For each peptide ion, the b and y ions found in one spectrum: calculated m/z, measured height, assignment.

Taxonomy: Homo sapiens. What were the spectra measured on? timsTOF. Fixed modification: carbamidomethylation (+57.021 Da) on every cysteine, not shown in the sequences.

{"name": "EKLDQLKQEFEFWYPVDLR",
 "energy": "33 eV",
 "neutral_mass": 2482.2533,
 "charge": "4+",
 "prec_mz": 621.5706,
 "MZ": [599.351, 502.298, 258.145, 381.711, 556.801, 612.806, 861.430, 614.314, 403.230, 288.203, 878.938, 991.488, 630.335, 694.856, 300.179, 371.229, 727.398, 1371.673, 942.962, 762.414, 948.494, 486.256, 855.493, 768.391, 935.480, 1095.562],
 "RelativeIntensity": [1000, 607, 486, 431, 379, 361, 344, 332, 315, 295, 292, 292, 283, 275, 272, 211, 208, 197, 194, 156, 130, 124, 118, 107, 101, 72],
 "annotation": ["y5", "y4", "b2", "y6++", "b9++", "y9++", "b13++", "b5", "y3", "y2", "y13++", "b15++", "b10++", "b11++", "y5++", "b3", "b6", "y10", "b14++", "y6", "y7", "b4", "b7", "b12++", "y14++", "y8"]}

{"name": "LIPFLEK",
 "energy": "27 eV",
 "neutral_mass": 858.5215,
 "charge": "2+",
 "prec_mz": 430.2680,
 "MZ": [633.361, 389.239, 227.175, 471.297, 536.308, 276.155],
 "RelativeIntensity": [1000, 446, 272, 245, 162, 123],
 "annotation": ["y5", "y3", "b2", "b4", "y4", "y2"]}

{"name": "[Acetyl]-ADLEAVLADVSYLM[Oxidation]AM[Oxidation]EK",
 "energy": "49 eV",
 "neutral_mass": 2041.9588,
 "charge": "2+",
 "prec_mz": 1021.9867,
 "MZ": [471.209, 342.166, 542.246, 917.411, 1218.538, 641.314],
 "RelativeIntensity": [1000, 874, 622, 534, 447, 281],
 "annotation": ["b4", "b3", "b5", "y7", "y10", "b6"]}

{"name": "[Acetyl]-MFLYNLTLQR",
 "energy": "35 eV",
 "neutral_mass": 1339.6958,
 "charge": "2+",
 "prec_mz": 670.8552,
 "MZ": [744.436, 434.211, 907.500, 517.309, 321.127, 630.393, 416.262, 1167.652, 597.274, 1020.584, 824.401],
 "RelativeIntensity": [1000, 891, 762, 730, 508, 389, 357, 270, 264, 166, 135],
 "annotation": ["y6", "b3", "y7", "y4", "b2", "y5", "y3", "y9", "b4", "y8", "b6"]}

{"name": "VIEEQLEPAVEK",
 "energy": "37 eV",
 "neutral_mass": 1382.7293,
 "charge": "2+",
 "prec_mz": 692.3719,
 "MZ": [543.314, 672.356, 1042.542, 1171.584, 342.202, 471.245, 913.499, 375.224, 213.160, 599.304, 712.388, 785.440, 446.261, 276.155, 1284.668, 841.430, 1009.520, 1108.589],
 "RelativeIntensity": [1000, 394, 307, 203, 150, 137, 134, 122, 116, 113, 79, 69, 67, 65, 51, 46, 32, 29],
 "annotation": ["y5", "y6", "y9", "y10", "b3", "b4", "y8", "y3", "b2", "b5", "b6", "y7", "y4", "y2", "y11", "b7", "b9", "b10"]}

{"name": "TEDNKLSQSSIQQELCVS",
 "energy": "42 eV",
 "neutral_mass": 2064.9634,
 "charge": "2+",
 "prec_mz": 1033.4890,
 "MZ": [607.276, 701.346, 863.393, 346.124, 1203.585],
 "RelativeIntensity": [1000, 556, 543, 451, 315],
 "annotation": ["y5", "b6", "y7", "b3", "b11"]}

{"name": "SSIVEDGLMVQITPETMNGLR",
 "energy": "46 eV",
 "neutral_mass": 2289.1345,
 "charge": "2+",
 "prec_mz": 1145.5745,
 "MZ": [1489.750, 631.293, 1031.508, 1159.566, 288.203, 917.451, 1018.499, 387.224, 932.439, 459.267, 820.398, 1272.650, 691.356, 801.399, 1259.641, 1659.856, 688.315, 1373.698, 1131.583, 345.224],
 "RelativeIntensity": [1000, 864, 831, 813, 763, 695, 669, 644, 610, 585, 525, 500, 491, 449, 407, 407, 398, 390, 365, 313],
 "annotation": ["y13", "b6", "b10", "b11", "y2", "y8", "y9", "b4", "b9", "y4", "y7", "b12", "y6", "b8", "y11", "y15", "b7", "b13", "y10", "y3"]}

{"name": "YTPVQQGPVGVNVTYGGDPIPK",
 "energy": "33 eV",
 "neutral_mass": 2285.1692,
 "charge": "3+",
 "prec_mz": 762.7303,
 "MZ": [756.906, 1126.589, 947.483, 846.436, 658.846, 580.801, 717.357, 708.380, 626.351, 244.166, 474.245, 1339.700, 1316.684, 461.239, 523.779, 454.302, 569.329, 589.298, 849.446, 1011.536, 1027.521, 970.499, 1160.595, 785.417, 683.372, 265.118, 630.335, 1440.748, 1046.552, 1415.753, 774.378, 1240.632],
 "RelativeIntensity": [1000, 897, 864, 750, 636, 625, 598, 478, 473, 467, 467, 462, 440, 429, 418, 380, 370, 364, 364, 353, 293, 283, 277, 228, 217, 212, 201, 201, 190, 174, 168, 152],
 "annotation": ["y15++", "b11", "y9", "y8", "y13++", "y11++", "b6", "y14++", "y6", "y2", "y9++", "b13", "y13", "b4", "y10++", "y4", "y5", "b5", "y17++", "y20++", "b10", "b9", "y11", "y16++", "y7", "b2", "y12++", "b14", "y10", "y14", "b7", "b12"]}

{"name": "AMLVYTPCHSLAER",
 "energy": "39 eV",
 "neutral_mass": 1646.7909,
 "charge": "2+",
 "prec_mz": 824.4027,
 "MZ": [578.301, 679.348, 712.374, 969.457, 415.237, 304.162, 575.315, 1233.568, 1332.636, 872.404, 1073.491, 316.169, 1070.505],
 "RelativeIntensity": [1000, 942, 808, 792, 783, 692, 542, 525, 525, 467, 433, 342, 275],
 "annotation": ["b5", "b6", "y6", "y8", "b4", "y2", "y5", "y10", "y11", "y7", "b9", "b3", "y9"]}

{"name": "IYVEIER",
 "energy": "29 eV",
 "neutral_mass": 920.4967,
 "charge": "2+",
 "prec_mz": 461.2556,
 "MZ": [645.357, 808.420, 546.288, 417.246, 304.162, 277.155, 376.223, 505.266],
 "RelativeIntensity": [1000, 528, 342, 171, 52, 48, 47, 24],
 "annotation": ["y5", "y6", "y4", "y3", "y2", "b2", "b3", "b4"]}

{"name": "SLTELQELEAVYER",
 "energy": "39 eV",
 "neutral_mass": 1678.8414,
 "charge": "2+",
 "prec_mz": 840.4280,
 "MZ": [566.293, 914.483, 1136.558, 637.330, 467.225, 544.298, 304.162, 879.457, 431.214, 801.399, 1114.563, 302.171, 1008.500, 766.373, 1378.685, 672.356, 1249.642, 1043.526, 1213.631, 1479.733],
 "RelativeIntensity": [1000, 726, 614, 568, 506, 506, 465, 457, 432, 390, 336, 320, 311, 299, 299, 266, 212, 154, 145, 120],
 "annotation": ["y4", "b8", "y9", "y5", "y3", "b5", "y2", "y7", "b4", "b7", "b10", "b3", "y8", "y6", "y11", "b6", "y10", "b9", "b11", "y12"]}

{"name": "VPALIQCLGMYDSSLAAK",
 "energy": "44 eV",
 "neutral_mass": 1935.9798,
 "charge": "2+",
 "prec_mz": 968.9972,
 "MZ": [268.166, 854.425, 782.423, 381.250, 494.334, 289.187, 952.528, 691.362, 985.466, 1042.487, 489.303, 622.392, 895.507, 576.335, 1556.745, 1443.661, 1315.602, 1246.632, 1155.571],
 "RelativeIntensity": [1000, 744, 553, 540, 520, 493, 480, 428, 408, 408, 382, 355, 303, 290, 276, 257, 211, 204, 197],
 "annotation": ["b3", "y8", "b7", "b4", "b5", "y3", "b9", "y7", "y9", "y10", "y5", "b6", "b8", "y6", "y14", "y13", "y12", "b11", "y11"]}